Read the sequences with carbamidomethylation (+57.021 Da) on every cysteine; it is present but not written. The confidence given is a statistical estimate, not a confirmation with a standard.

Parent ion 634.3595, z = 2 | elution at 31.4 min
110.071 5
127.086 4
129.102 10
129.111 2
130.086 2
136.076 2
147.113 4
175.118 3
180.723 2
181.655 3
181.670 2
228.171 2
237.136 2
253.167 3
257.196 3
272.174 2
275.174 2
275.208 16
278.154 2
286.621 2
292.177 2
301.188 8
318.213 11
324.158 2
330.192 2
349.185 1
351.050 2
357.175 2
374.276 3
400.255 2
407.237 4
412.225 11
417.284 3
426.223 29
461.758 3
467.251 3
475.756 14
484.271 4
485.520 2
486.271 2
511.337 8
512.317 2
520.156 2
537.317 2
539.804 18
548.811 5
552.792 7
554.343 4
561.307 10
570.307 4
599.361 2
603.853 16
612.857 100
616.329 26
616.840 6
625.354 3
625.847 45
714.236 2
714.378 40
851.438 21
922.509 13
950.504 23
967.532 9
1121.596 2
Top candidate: LRSEIDHVK[+43.0058]K (0.90)
Mods: carbamylation on K9
Calculated monoisotopic mass: 1266.7044 Da
Precursor error: +0.0 ppm
Explained intensity: 49%
Bond coverage: 5 of 9
Observed mass: 1266.704 Da
Fragment assignments: 110.071 = imm. H | 129.102 = y1-H2O | 130.086 = y1-NH3 | 147.113 = y1 | 237.136 = HV internal | 253.167 = b2-NH3 | 301.188 = y2-NH3 | 318.213 = y2 | 349.185 = b6-NH3++ | 400.255 = y3-NH3 | 417.284 = y3 | 426.223 = b7++ | 475.756 = b8++ | 486.271 = b4 | 537.317 = y4-NH3 | 552.792 = b9-NH3++ | 554.343 = y4 | 561.307 = b9++ | 625.354 = precursor-H2O++ | 625.847 = precursor-NH3++ | 714.378 = b6 | 851.438 = b7 | 922.509 = a8 | 950.504 = b8 | 1121.596 = b9

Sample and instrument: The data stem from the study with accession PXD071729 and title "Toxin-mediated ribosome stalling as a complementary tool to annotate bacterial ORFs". Biological source: Mycobacterium tuberculosis H37Rv. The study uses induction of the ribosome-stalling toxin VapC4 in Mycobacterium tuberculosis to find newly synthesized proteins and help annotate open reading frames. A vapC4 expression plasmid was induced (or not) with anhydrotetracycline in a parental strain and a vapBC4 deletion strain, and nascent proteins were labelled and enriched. Enzymatic digestion was performed using trypsin. Instrument: Orbitrap Eclipse.